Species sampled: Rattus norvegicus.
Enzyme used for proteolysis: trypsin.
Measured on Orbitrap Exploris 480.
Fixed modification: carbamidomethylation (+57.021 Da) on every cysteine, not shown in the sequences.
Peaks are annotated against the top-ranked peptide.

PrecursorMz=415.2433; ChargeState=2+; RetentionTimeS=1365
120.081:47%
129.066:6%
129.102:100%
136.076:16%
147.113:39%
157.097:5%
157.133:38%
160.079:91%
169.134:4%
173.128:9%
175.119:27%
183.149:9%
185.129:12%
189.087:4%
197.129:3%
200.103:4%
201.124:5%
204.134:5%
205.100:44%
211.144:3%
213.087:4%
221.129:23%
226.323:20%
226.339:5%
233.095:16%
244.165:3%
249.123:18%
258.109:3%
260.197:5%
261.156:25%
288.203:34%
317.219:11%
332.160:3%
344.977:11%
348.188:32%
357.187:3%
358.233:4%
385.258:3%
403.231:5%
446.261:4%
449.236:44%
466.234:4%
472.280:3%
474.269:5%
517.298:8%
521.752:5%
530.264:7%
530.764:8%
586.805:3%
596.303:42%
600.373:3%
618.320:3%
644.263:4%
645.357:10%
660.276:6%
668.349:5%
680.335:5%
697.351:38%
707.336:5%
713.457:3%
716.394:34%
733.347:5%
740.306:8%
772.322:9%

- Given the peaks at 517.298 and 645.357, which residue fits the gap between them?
  Delta = 128.059; match: glutamine (Q) (residue mass 128.059).

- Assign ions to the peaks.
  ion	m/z
y1 +K	147.11
y2 +L	260.20
y3 +G	317.22
y4 +E	446.26
y5 +A	517.30
y6 +Q	645.36
y7 +A	716.39
b2 +IA	185.13
y1-H2O	129.10
a2	157.13

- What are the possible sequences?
  IAQAEGLK
Confidence in the match: 99%
Likely co-fragmented peptide: MTFTSNK, 2+, precursor 414.70. Ions: b2 233.10, y2 261.16, y3 348.19, y4 449.24, y5 596.30, y6 697.35